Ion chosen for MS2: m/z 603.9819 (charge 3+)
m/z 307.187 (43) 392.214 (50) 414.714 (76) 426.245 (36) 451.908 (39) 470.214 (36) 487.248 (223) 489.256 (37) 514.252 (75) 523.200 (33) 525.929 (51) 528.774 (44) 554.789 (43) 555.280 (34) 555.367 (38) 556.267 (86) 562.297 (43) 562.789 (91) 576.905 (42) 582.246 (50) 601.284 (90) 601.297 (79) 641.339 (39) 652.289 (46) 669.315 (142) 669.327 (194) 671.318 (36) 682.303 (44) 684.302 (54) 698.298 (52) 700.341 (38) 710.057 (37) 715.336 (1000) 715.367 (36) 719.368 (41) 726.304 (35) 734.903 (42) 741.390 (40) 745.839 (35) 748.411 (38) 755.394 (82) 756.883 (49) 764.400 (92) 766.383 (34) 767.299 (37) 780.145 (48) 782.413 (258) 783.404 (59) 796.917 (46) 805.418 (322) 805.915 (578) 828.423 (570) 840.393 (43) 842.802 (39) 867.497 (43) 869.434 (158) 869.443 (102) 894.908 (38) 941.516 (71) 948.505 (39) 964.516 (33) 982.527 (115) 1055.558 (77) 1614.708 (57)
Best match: SLPTDLQNLINNPENK [confident, 99%]
Modified residues: none; Calculated mass: 1808.9268 Da; Precursor mass error: -1.6 ppm; Explained intensity: 57%; Bonds covered: 9 of 15; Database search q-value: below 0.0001
Ions assigned: 715.336 y6 | 805.915 y14++ 13C | 828.423 y7 | 805.418 y14++ | 487.248 y4 | 869.434 b8 | 982.527 b9 | 755.394 b7 | 601.297 y5 | 1055.558 y9 | 414.714 y7++ | 514.252 b5 | 941.516 y8 | 698.298 y6-NH3 | 756.883 y13++ | 555.280 internal PTDLQ | 964.516 b9-H2O

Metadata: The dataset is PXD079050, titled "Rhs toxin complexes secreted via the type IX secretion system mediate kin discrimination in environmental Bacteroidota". Taxonomy: Chryseobacterium nematophagum. Enzymatic digestion was performed using trypsin. Measured on timsTOF HT.